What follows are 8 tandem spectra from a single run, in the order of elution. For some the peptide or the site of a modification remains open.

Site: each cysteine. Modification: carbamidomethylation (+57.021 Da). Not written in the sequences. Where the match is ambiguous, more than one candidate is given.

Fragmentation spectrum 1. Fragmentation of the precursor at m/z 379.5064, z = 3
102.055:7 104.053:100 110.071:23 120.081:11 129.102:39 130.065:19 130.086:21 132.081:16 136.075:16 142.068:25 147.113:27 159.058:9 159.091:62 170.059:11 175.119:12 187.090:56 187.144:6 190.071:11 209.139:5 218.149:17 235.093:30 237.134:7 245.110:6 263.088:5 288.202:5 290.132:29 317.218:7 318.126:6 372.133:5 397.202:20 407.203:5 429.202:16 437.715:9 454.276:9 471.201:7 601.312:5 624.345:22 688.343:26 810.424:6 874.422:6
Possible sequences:
1) MMWSM[Oxidation]HVAK (prob. 99%)
What each peak is:
mz,ion
147.113,y1
218.149,y2
317.218,y3
454.276,y4
601.312,y5
688.343,y6
874.422,y7
437.715,y7++
263.088,b2
129.102,y1-H2O
130.086,y1-NH3
624.345,y6-CH4SO
810.424,y7-CH4SO
429.202,y7-NH3++
235.093,a2
209.139,HV-CO internal
237.134,HV internal
290.132,MW-CO internal
318.126,MW internal
372.133,SM[Oxidation]H internal
471.201,SM[Oxidation]HV internal
104.053,immonium M
110.071,immonium H
159.091,immonium W

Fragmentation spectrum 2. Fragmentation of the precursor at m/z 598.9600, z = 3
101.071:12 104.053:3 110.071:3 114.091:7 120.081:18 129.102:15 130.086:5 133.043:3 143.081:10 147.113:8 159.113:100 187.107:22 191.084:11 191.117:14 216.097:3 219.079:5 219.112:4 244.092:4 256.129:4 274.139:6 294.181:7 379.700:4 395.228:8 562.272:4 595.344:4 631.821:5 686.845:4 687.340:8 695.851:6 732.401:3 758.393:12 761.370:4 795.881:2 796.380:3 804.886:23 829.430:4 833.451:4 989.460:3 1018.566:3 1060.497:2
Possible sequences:
1) SVSMQDEGKTHSITFK (prob. 99%)
What each peak is:
mz,ion
147.113,y1
294.181,y2
395.228,y3
595.344,y5
732.401,y6
833.451,y7
1018.566,y9
631.821,y11++
695.851,y12++
761.370,y13++
804.886,y14++
187.107,b2
274.139,b3
129.102,y1-H2O
130.086,y1-NH3
686.845,y12-H2O++
687.340,y12-NH3++
795.881,y14-H2O++
796.380,y14-NH3++
256.129,b3-H2O
159.113,a2
191.084,SM-CO internal
216.097,QD-CO internal
219.079,SM internal
244.092,QD internal
101.071,immonium Q
104.053,immonium M
110.071,immonium H
120.081,immonium F

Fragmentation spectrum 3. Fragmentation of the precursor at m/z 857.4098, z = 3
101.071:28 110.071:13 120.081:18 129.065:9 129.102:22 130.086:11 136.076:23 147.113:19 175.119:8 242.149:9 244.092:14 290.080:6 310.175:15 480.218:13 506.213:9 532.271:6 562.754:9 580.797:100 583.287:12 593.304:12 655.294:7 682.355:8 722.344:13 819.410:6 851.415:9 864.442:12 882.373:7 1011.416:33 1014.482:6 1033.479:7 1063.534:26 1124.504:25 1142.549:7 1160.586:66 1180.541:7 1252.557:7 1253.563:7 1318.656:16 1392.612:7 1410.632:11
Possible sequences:
1) GADVHLECELQGTPPFHVSWYK (prob. 99%)
What each peak is:
mz,ion
147.113,y1
310.175,y2
583.287,y4
682.355,y5
819.410,y6
1063.534,y8
532.271,y8++
1160.586,y9
580.797,y9++
1318.656,y11
129.065,b2
244.092,b3
480.218,b5
593.304,b6
722.344,b7
882.373,b8
1011.416,b9
506.213,b9++
1124.504,b10
562.754,b10++
1252.557,b11
655.294,b12++
1410.632,b13
129.102,y1-H2O
130.086,y1-NH3
1392.612,b13-H2O
101.071,a2
242.149,LQ internal
290.080,EC internal
110.071,immonium H
120.081,immonium F
136.076,immonium Y
1253.563,b11 M+1

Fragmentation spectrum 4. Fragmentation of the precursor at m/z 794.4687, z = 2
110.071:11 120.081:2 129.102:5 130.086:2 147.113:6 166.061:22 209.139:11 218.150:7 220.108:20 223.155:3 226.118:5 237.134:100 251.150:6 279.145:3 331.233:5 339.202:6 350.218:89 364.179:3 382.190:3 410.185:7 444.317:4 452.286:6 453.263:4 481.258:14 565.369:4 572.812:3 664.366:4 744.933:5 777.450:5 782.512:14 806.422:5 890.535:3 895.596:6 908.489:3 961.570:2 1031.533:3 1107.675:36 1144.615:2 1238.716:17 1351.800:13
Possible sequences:
1) VHIMPDIPQIILAK (prob. 99%)
What each peak is:
mz,ion
147.113,y1
218.150,y2
331.233,y3
444.317,y4
782.512,y7
895.596,y8
1107.675,y10
1238.716,y11
1351.800,y12
744.933,y13++
237.134,b2
350.218,b3
481.258,b4
806.422,b7
1031.533,b9
1144.615,b10
572.812,b10++
129.102,y1-H2O
130.086,y1-NH3
209.139,a2
453.263,a4
223.155,HI-CO internal
226.118,PQ internal
251.150,HI internal
339.202,IPQ internal
382.190,HIM internal
452.286,IPQI internal
565.369,PQIIL internal
664.366,PDIPQI internal
110.071,immonium H

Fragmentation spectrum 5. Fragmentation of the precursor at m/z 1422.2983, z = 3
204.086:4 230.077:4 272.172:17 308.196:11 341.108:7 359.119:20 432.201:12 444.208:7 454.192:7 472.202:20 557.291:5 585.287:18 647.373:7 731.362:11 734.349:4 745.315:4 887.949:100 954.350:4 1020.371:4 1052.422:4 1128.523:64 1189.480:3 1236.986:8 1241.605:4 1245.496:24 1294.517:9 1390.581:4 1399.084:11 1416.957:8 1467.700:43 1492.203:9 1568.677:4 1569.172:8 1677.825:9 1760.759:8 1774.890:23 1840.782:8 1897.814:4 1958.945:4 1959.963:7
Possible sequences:
1) DGGELLCCDTCPSSYHIHCLNPPLPEIPNGEWLCPR picked at isotope +1 (prob. 85%)
2) anything else (prob. 15%)
What each peak is:
mz,ion
272.172,y2
432.201,y3
731.362,y5
1128.523,y9
1241.605,y10
1467.700,y12
734.349,y12++
1677.825,y14
1774.890,y15
887.949,y15++
1492.203,y25++
230.077,b3
359.119,b4
472.202,b5
585.287,b6
745.315,b7
1020.371,b9
1245.496,b21++
1399.084,b24++
1568.677,b27++
341.108,b4-H2O
454.192,b5-H2O
1236.986,b21-NH3++
1390.581,b24-NH3++
444.208,a5
557.291,a6
308.196,PPL internal
647.373,PPLPEI internal
1569.172,b27++ M+1

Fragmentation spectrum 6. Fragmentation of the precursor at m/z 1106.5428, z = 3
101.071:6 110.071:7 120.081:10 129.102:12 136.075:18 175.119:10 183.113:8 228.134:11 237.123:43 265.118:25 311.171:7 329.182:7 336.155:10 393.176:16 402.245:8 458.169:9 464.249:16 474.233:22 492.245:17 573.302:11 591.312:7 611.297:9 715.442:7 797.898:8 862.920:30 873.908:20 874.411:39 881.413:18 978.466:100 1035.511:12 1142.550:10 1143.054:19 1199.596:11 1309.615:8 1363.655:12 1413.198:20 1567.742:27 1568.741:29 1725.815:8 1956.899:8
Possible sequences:
1) TYAGVVNSQLSQLPPHSIDQGAEDVVMAFSR picked at isotope +1 (prob. 80%)
2) TYAGVVNSQLSQ[Deamidated]LPPHSIDQGAEDVVMAFSR (prob. 5%)
3) anything else (prob. 15%)
The 1 Da shift has two readings: isotope or deamidation.
What each peak is, assuming the first:
mz,ion
175.119,y1
611.297,y5
1309.615,y12
881.413,y16++
978.466,y18++
1142.550,y21++
1363.655,y25++
1413.198,y26++
265.118,b2
336.155,b3
393.176,b4
492.245,b5
591.312,b6
474.233,b5-H2O
573.302,b6-H2O
237.123,a2
464.249,a5
228.134,AGV internal
311.171,SQL-H2O internal
329.182,SQL internal
101.071,immonium Q
110.071,immonium H
120.081,immonium F
136.075,immonium Y
1143.054,y21++ M+1

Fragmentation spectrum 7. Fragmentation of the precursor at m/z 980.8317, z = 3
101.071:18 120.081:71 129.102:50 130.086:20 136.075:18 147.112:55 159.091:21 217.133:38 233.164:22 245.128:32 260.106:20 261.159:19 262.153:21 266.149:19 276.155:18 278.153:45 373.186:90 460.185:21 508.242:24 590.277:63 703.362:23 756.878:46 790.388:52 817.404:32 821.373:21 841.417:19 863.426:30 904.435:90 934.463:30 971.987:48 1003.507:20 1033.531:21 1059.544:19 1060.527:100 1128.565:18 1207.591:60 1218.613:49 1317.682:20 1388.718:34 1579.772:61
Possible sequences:
1) FGLSSGLSNPVSLTPFQFGVSNLGQEEK picked at isotope +1 (prob. 90%)
What each peak is:
mz,ion
147.112,y1
276.155,y2
590.277,y5
703.362,y6
817.404,y7
904.435,y8
1003.507,y9
1060.527,y10
1207.591,y11
1579.772,y14
790.388,y14++
863.426,b9
1059.544,b11
129.102,y1-H2O
130.086,y1-NH3
1128.565,b12-H2O
217.133,PF-CO internal
245.128,PF internal
373.186,PFQ internal
101.071,immonium Q
120.081,immonium F

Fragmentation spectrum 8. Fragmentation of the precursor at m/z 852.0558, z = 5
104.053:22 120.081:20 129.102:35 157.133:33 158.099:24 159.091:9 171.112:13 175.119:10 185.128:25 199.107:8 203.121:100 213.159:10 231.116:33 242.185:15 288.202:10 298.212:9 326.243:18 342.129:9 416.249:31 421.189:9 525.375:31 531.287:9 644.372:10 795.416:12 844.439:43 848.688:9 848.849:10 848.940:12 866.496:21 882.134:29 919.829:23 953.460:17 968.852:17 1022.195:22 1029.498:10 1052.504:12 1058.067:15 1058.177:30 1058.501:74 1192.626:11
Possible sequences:
1) AILKVPEDPTQCFLLFANQTEKDIILREDLEELQAR (prob. 90%)
What each peak is:
mz,ion
175.119,y1
1192.626,y20++
795.416,y20+++
844.439,y21+++
882.134,y22+++
919.829,y23+++
968.852,y24+++
1022.195,y25+++
185.128,b2
298.212,b3
525.375,b5
866.496,b8
157.133,a2
342.129,PED internal
421.189,CFL internal
120.081,immonium F

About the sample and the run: Material from Homo sapiens was analysed. The proteins had been digested by trypsin. The spectra were recorded with HCD fragmentation.